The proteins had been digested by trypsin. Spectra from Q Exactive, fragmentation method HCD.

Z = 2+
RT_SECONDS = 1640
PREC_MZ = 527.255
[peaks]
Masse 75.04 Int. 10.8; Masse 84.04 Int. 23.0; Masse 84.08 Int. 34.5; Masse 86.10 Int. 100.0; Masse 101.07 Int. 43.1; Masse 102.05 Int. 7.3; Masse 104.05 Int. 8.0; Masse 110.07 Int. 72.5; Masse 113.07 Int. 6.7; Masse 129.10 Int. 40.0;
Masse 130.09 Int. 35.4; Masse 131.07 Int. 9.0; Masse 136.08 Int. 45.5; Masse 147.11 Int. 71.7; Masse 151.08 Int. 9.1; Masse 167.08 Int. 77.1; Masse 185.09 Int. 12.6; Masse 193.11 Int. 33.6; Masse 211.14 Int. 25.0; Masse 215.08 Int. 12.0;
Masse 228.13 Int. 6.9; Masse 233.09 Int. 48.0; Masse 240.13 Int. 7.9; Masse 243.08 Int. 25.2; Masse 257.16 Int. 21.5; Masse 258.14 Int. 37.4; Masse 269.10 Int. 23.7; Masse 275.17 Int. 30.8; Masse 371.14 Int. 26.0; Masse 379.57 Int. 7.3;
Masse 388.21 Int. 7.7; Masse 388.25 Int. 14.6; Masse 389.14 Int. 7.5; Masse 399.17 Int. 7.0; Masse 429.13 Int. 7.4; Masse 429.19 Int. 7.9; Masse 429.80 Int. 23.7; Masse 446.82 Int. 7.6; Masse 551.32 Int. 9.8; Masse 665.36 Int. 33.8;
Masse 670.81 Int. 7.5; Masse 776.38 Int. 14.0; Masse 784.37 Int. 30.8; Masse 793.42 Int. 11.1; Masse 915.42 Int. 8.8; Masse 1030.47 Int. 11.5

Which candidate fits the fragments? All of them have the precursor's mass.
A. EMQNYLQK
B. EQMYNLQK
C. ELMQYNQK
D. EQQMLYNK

Answer: A, EMQNYLQK. Count of matched b and y ions: 7 for A, 5 for B, 2 for C and 1 for D.

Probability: 99%
Assignments: immonium E-H2O (84.04) | immonium K-NH3 (84.08) | immonium L/I (86.10) | immonium Q (101.07) | a1 (102.05) | immonium M (104.05) | y1-H2O (129.10) | y1-NH3 (130.09) | immonium Y (136.08) | y1 (147.11) | a2 (233.09) | b2-H2O (243.08) | y2-H2O (257.16) | y2-NH3 (258.14) | y2 (275.17) | b3-H2O (371.14) | y3 (388.25) | b3 (389.14) | y4 (551.32) | y5 (665.36) | y6-NH3 (776.38) | y6 (793.42)